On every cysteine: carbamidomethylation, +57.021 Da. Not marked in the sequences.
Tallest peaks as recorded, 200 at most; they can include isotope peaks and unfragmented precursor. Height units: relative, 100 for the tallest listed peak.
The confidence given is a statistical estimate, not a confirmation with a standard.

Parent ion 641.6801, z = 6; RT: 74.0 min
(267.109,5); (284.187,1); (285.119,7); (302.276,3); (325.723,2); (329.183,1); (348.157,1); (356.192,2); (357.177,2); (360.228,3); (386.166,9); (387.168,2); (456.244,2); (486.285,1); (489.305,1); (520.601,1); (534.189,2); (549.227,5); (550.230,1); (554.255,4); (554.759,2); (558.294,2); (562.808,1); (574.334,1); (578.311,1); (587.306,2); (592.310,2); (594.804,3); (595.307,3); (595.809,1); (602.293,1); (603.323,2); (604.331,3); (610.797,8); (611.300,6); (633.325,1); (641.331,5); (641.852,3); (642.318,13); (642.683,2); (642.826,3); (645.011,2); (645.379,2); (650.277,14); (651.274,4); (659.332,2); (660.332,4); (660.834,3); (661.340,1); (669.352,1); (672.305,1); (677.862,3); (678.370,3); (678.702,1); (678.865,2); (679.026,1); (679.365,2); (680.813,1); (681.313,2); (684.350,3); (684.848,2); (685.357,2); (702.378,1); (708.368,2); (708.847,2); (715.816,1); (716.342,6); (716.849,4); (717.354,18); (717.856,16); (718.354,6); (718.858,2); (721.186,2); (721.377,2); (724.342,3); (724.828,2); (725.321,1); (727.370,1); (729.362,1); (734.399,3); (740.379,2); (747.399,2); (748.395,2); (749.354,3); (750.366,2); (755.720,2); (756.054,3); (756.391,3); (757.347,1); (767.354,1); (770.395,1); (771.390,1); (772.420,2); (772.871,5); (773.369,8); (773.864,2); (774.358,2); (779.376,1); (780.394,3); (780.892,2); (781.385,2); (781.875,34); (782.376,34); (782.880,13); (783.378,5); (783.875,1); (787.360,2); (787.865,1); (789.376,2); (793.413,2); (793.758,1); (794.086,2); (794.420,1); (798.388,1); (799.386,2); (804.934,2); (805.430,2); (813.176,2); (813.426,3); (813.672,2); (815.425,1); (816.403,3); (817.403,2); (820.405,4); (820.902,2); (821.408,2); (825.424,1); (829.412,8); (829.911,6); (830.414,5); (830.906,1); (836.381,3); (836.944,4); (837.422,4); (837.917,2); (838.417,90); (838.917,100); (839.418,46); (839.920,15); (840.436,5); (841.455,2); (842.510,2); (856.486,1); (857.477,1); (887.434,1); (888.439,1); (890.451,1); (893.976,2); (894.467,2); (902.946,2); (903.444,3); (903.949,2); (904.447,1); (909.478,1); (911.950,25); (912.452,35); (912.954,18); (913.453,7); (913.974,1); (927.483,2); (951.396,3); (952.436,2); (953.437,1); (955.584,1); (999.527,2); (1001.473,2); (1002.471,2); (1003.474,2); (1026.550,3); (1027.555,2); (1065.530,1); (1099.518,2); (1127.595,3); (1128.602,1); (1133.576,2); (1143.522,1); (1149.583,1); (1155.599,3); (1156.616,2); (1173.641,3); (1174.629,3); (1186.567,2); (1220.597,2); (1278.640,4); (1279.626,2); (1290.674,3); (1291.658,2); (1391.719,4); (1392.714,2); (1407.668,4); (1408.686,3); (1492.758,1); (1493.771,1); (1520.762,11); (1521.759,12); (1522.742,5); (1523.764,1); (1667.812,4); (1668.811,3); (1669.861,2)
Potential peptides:
  LNQLKPVNYHFIIGSSTFLLKNEPLEEM[Oxidation]LRER (confidence 90%)
Modifications: oxidation on M28
Explained intensity: 8%
Protein match: Uncharacterized protein ycf54 (ycf54, D1J778)
Residues: 53-84
Neutral mass: 3844.037 Da
Order not shown by the fragments: L1-Q3, L4-H10, G14-T17, F18-L19, P24-E26, E27-R32
Annotation:
356.192: b3
520.601: y12^3
558.294: y13^3
562.808: y9-CH4SO^2
594.804: y9^2
595.307: y9^2 M+1
595.809: y9^2 M+2
604.331: b10^2
645.011: y15^3
659.332: y10^2
669.352: b11-NH3^2
677.862: b11^2
678.370: b11^2 M+1
684.350: y11-CH4SO^2
684.848: y11-CH4SO^2 M+1
702.378: y5-H2O
716.342: y11^2
716.849: y11^2 M+1
734.399: b12^2
748.395: y12-CH4SO^2
755.720: y19^3
756.054: y19^3 M+1
756.391: y19^3 M+2
780.394: y12^2
780.892: y12^2 M+1
793.413: y20^3
804.934: y13-CH4SO^2
805.430: y13-CH4SO^2 M+1
836.944: y13^2
999.527: b26^3
1027.555: y8-CH4SO

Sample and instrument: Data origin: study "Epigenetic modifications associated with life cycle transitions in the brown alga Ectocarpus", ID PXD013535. The sample analysed here came from Ectocarpus siliculosus. The sample: strain: Ec32; material: histones from isolated nuclei; extract: acid-extracted histones, SDS-PAGE gel band, protease digest. Digested with trypsin. Spectra were acquired by HCD fragmentation; the instrument was Q Exactive HF-X.